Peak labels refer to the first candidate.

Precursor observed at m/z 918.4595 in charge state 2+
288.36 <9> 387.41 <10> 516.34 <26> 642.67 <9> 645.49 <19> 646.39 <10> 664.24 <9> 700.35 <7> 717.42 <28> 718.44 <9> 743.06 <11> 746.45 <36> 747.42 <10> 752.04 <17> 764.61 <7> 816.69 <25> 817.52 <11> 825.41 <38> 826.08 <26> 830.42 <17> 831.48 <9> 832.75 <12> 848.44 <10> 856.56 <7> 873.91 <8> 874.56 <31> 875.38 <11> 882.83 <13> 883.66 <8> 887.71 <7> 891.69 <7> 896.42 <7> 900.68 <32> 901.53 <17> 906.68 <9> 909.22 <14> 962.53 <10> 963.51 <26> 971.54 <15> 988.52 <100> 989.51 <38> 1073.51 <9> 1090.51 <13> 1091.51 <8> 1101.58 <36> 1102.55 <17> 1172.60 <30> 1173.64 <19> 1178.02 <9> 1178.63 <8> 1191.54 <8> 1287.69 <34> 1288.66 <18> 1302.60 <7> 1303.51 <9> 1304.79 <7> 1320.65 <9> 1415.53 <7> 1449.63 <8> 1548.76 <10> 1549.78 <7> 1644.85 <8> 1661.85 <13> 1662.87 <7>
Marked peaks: 288.36 -> y2, 387.41 -> y3, 516.34 -> y4, 645.49 -> y5, 746.45 -> y6, 874.56 -> y7, 988.52 -> y8, 1101.58 -> y9, 1172.60 -> y10, 1287.69 -> y11, 752.04 -> y13++, 825.41 -> y14++, 664.24 -> b6, 848.44 -> b8, 962.53 -> b9, 1090.51 -> b10, 1191.54 -> b11, 1320.65 -> b12, 1449.63 -> b13, 1548.76 -> b14, 1661.85 -> b15, 856.56 -> y7-H2O, 971.54 -> y8-NH3, 743.06 -> y13-H2O++, 717.42 -> b7-H2O, 830.42 -> b8-H2O, 1073.51 -> b10-NH3, 1302.60 -> b12-H2O, 1644.85 -> b15-NH3, 718.44 -> b7-H2O iso1, 747.42 -> y6 iso1, 831.48 -> b8-H2O iso1, 875.38 -> y7 iso1, 989.51 -> y8 iso1, 1091.51 -> b10 iso1, 1102.55 -> y9 iso1, 1173.64 -> y10 iso1, 1288.66 -> y11 iso1, 1549.78 -> b14 iso1, 1662.87 -> b15 iso1
Proposed peptide: SVFSQDALNQTEEVLR, high, 99%
Monoisotopic mass: 1834.9061 Da; Precursor mass error: -0.9 ppm; Explained intensity: 72%; Backbone bonds with an ion: 13 of 15; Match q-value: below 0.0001; Precursor neutral mass: 1834.904 Da

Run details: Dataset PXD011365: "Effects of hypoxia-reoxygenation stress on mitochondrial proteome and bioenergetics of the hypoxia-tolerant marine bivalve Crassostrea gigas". The origin of the sample is Magallana gigas. Experimental condition: material: gill mitochondria; extract: phosphoprotein-enriched mitochondrial proteins. Cleavage enzyme: trypsin. Fragmentation was done with CID. The fragment scans are low resolution (about ±0.5 m/z).